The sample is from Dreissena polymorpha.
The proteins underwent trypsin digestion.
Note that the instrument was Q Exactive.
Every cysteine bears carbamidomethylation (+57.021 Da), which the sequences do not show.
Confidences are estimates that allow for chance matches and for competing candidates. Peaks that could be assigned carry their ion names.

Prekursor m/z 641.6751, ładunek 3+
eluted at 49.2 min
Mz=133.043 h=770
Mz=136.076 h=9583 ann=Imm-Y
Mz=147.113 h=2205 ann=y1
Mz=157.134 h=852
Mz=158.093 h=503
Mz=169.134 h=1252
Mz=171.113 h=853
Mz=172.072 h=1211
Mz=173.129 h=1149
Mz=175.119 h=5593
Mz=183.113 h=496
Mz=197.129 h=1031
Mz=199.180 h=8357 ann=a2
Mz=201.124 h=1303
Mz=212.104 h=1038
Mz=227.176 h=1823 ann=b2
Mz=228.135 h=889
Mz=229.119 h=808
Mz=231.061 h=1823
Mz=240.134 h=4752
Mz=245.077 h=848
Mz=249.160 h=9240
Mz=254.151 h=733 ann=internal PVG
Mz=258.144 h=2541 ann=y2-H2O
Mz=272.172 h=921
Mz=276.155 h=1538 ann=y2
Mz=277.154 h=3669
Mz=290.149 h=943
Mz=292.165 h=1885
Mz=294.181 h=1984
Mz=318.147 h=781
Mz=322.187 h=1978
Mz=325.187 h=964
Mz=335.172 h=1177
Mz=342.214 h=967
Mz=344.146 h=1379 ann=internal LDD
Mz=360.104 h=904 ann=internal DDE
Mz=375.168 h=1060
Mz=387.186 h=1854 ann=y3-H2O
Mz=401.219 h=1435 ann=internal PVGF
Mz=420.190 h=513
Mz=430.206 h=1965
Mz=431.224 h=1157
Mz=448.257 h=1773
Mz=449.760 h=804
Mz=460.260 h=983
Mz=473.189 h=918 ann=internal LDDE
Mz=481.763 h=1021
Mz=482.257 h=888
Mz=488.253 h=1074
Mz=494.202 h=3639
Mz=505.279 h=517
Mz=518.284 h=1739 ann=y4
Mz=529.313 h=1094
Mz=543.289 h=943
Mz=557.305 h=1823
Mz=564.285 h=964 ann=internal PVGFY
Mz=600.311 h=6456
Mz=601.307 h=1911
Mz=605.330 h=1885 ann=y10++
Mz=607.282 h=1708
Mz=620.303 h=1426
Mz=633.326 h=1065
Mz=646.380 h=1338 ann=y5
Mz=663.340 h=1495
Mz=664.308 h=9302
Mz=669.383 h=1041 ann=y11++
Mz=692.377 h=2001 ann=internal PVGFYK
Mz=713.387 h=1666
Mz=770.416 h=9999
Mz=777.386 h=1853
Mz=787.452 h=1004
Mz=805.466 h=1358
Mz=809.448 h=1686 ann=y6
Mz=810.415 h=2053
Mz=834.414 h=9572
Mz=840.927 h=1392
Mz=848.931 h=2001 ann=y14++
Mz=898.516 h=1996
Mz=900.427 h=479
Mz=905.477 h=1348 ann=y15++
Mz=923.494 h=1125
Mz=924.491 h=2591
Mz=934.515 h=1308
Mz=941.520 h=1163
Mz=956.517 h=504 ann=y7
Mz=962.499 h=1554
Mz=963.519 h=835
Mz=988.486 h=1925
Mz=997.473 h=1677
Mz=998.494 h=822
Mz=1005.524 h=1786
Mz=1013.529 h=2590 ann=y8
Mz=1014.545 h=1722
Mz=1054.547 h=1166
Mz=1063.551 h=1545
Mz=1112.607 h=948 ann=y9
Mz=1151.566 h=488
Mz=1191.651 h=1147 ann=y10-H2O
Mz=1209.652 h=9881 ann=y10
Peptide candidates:
1. ILDDEKPVGFYKIEEK (prob. 0.99)
Calculated mass: 1922.0037 Da
Error: -0.1 ppm
Backbone bonds with an ion: 12 of 15
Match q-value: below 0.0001
Observed mass: 1922.003 Da